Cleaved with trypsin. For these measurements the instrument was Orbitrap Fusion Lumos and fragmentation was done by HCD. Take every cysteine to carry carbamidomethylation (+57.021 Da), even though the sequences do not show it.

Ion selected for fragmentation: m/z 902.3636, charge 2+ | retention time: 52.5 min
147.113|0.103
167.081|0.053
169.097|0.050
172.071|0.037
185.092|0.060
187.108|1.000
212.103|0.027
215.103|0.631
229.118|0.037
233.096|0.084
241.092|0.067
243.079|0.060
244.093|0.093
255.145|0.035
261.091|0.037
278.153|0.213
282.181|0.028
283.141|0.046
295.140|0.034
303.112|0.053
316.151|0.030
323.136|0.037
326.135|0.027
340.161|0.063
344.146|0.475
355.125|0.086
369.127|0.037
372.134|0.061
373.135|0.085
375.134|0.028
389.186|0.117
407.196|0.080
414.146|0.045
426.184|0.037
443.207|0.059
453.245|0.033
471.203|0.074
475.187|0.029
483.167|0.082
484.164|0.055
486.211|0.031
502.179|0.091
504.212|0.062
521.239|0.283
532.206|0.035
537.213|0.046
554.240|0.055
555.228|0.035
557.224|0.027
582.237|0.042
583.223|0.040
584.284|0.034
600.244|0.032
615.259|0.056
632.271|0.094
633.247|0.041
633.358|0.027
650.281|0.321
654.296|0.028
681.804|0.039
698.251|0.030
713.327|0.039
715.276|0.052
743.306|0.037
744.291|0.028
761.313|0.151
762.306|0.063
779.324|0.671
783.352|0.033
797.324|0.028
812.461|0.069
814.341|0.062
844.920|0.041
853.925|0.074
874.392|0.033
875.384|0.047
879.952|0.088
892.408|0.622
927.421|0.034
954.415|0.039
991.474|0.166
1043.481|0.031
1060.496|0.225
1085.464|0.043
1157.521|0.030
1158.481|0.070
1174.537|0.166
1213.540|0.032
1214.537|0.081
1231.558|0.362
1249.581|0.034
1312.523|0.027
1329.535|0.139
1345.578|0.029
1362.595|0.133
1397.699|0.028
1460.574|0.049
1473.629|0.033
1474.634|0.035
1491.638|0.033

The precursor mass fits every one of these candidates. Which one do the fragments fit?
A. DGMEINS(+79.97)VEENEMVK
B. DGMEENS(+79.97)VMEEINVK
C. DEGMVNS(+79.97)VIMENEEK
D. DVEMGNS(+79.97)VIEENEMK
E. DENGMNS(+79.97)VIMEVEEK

D, i.e. DVEMGNS(+79.97)VIEENEMK. Matched b and y ions per candidate: 1 for A, 1 for B, 6 for C, 15 for D and 1 for E.

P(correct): 0.99
Matched peaks:
147.113	y1
172.071	internal GN
187.108	a2
215.103	b2
229.118	internal VE
233.096	internal EM-CO
243.079	internal EM-H2O
244.093	internal EN
261.091	internal EM
278.153	y2
303.112	internal MGN
316.151	a3
326.135	b3-H2O
344.146	b3
355.125	internal EEN-H2O
373.135	internal EEN
375.134	internal NEM
389.186	y3-H2O
407.196	y3
475.187	b4
502.179	internal EENE
504.212	y4-NH3
521.239	y4
532.206	b5
632.271	y5-H2O
650.281	y5
681.804	y12-H3PO4(2+)
715.276	b7-H3PO4
761.313	y6-H2O
779.324	y6
814.341	b8-H3PO4
874.392	y7-H2O
875.384	y7-NH3
892.408	y7
927.421	b9-H3PO4
991.474	y8
1060.496	y9-H3PO4
1158.481	y9
1174.537	y10-H3PO4
1231.558	y11-H3PO4
1312.523	y11-NH3
1329.535	y11
1362.595	y12-H3PO4
1460.574	y12
1491.638	y13-H3PO4